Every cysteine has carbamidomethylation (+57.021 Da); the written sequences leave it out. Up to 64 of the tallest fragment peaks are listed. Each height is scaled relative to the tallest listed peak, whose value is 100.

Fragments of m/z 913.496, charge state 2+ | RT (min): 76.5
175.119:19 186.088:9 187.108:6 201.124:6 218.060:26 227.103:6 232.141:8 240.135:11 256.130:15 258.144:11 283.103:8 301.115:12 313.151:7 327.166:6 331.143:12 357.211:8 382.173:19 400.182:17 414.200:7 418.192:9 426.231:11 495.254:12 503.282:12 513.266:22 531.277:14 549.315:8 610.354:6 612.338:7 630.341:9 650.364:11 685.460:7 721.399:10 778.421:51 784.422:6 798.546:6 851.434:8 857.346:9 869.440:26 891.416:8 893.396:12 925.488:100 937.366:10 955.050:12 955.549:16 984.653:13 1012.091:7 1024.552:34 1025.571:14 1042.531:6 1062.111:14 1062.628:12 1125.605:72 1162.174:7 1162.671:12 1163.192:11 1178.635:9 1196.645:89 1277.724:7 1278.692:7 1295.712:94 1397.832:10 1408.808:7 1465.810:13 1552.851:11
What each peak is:
175.119 → y1+ +R
232.141 → y2+ +G
549.315 → y5+ +GFL
650.364 → y6+ +T
721.399 → y7+ +A
778.421 → y8+ +G
925.488 → y9+ +F
1024.552 → y10+ +V
1125.605 → y11+ +T
1196.645 → y12+ +A
1295.712 → y13+ +V
1408.808 → y14+ +I
1465.810 → y15+ +G
1552.851 → y16+ +S
418.192 → b5+
531.277 → b6+ +I
630.341 → b7+ +V
1178.635 → y12-H2O+
1278.692 → y13-NH3+
256.130 → b3-H2O+
400.182 → b5-H2O+
513.266 → b6-H2O+
612.338 → b7-H2O+
784.422 → b9-H2O+
503.282 → a6+
187.108 → internal-SV
201.124 → internal-TV
240.135 → internal-SGI-H2O
258.144 → internal-SGI
357.211 → internal-VSGI
Match: SSVSGIVATVFGATGFLGR
Certainty: 99%
Lower-ranked matches: none in contention
Mods: none | Share of listed intensity explained: 65% | Measured neutral mass: 1824.977 Da

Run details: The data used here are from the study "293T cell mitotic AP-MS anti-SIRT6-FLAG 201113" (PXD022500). The specimen is from Homo sapiens. The proteins were cleaved with trypsin. MS instrument: Q Exactive HF | fragmentation: HCD.